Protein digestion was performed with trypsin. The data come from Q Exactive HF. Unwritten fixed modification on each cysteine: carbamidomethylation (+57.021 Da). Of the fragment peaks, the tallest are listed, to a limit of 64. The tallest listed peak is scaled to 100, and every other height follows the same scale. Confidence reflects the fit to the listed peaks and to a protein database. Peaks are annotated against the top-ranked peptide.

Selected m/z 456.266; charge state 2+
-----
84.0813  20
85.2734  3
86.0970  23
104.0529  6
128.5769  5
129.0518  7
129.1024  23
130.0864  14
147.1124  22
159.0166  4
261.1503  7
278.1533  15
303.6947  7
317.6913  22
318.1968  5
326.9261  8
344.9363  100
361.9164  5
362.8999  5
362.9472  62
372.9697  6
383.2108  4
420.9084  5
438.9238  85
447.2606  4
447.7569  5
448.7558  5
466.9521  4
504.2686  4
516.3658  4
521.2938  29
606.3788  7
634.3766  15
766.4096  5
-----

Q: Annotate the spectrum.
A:
147.1124 → y1
278.1533 → y2
521.2938 → b4
261.1503 → b4++
634.3766 → b5
317.6913 → b5++
383.2108 → b6++
129.1024 → y1-H2O
130.0864 → y1-NH3
504.2686 → b4-NH3
606.3788 → a5
447.2606 → precursor-H2O++
447.7569 → precursor-NH3++
84.0813 → Imm-K-NH3
86.0970 → Imm-L/I
104.0529 → Imm-M

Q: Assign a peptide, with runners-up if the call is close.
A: IRNHLMK [0.90]

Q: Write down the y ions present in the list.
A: y1 and y2.

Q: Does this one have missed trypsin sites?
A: 1 in total, after R2.

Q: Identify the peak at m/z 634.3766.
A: m/z 634.3766 is identified as b5, representing the first 5 residues (IRNHL), charge 1+.